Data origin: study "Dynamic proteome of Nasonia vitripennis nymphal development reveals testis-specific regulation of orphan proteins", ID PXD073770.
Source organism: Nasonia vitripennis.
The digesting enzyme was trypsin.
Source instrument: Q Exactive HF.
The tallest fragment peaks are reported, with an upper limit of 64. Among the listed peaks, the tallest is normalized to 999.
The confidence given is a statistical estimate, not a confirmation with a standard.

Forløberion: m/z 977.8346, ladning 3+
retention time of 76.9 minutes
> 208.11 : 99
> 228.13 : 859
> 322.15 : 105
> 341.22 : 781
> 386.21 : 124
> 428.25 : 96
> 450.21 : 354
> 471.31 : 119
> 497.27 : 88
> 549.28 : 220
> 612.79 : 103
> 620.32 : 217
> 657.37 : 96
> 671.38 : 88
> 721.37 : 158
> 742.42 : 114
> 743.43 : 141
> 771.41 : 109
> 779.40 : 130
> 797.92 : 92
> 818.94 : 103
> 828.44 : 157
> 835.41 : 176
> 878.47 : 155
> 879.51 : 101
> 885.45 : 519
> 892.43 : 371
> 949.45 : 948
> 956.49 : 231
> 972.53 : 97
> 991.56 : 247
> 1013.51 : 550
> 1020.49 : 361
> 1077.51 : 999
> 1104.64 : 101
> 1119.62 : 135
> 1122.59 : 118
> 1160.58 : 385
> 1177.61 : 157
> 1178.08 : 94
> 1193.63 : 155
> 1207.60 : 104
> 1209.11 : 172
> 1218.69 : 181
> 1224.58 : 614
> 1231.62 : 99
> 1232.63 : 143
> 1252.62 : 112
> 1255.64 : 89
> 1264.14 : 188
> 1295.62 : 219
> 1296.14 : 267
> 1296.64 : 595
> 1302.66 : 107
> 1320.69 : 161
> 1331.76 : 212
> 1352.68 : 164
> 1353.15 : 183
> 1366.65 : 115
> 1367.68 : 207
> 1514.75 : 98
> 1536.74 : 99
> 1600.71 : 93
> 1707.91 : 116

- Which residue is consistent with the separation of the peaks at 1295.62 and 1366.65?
  A residue mass of 71.04, that of alanine (A), matches the observed gap of 71.03.

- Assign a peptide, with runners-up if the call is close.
    NLISSPLSAHVVLSM(ox)AAFGAGGNTAVQM(ox)R (near certain)

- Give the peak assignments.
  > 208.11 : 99 [unassigned]
> 228.13 : 859 [b2]
> 322.15 : 105 [y2]
> 341.22 : 781 [b3]
> 386.21 : 124 [y3-64]
> 428.25 : 96 [b4]
> 450.21 : 354 [y3]
> 471.31 : 119 [unassigned]
> 497.27 : 88 [b5-18]
> 549.28 : 220 [y4]
> 612.79 : 103 [y12(2+)]
> 620.32 : 217 [y5]
> 657.37 : 96 [b13-18(2+)]
> 671.38 : 88 [unassigned]
> 721.37 : 158 [y6]
> 742.42 : 114 [unassigned]
> 743.43 : 141 [unassigned]
> 771.41 : 109 [y7-64]
> 779.40 : 130 [unassigned]
> 797.92 : 92 [unassigned]
> 818.94 : 103 [b16(2+)]
> 828.44 : 157 [y8-64]
> 835.41 : 176 [y7]
> 878.47 : 155 [unassigned]
> 879.51 : 101 [unassigned]
> 885.45 : 519 [y9-64]
> 892.43 : 371 [y8]
> 949.45 : 948 [y9]
> 956.49 : 231 [b19(2+)]
> 972.53 : 97 [unassigned]
> 991.56 : 247 [unassigned]
> 1013.51 : 550 [y11-64]
> 1020.49 : 361 [y10]
> 1077.51 : 999 [y11]
> 1104.64 : 101 [unassigned]
> 1119.62 : 135 [b11]
> 1122.59 : 118 [unassigned]
> 1160.58 : 385 [y23(2+)]
> 1177.61 : 157 [unassigned]
> 1178.08 : 94 [unassigned]
> 1193.63 : 155 [unassigned]
> 1207.60 : 104 [unassigned]
> 1209.11 : 172 [y24(2+)]
> 1218.69 : 181 [b12]
> 1224.58 : 614 [y12]
> 1231.62 : 99 [y13-64]
> 1232.63 : 143 [b26-18(2+)]
> 1252.62 : 112 [y25(2+)]
> 1255.64 : 89 [unassigned]
> 1264.14 : 188 [y26-64(2+)]
> 1295.62 : 219 [y13]
> 1296.14 : 267 [y26(2+)]
> 1296.64 : 595 [y26(2+) iso1]
> 1302.66 : 107 [unassigned]
> 1320.69 : 161 [unassigned]
> 1331.76 : 212 [b13]
> 1352.68 : 164 [y27(2+)]
> 1353.15 : 183 [unassigned]
> 1366.65 : 115 [y14]
> 1367.68 : 207 [unassigned]
> 1514.75 : 98 [unassigned]
> 1536.74 : 99 [unassigned]
> 1600.71 : 93 [y16]
> 1707.91 : 116 [b17]

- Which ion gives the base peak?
  You are looking at y11 at m/z 1077.51, which corresponds to the last 11 residues (GAGGNTAVQMR), charge 1+.

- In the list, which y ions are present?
  y2, y3, y4, y5, y6, y7, y8, y9, y10, y11, y12, y13, y14, y16, y23, y24, y25, y26 and y27.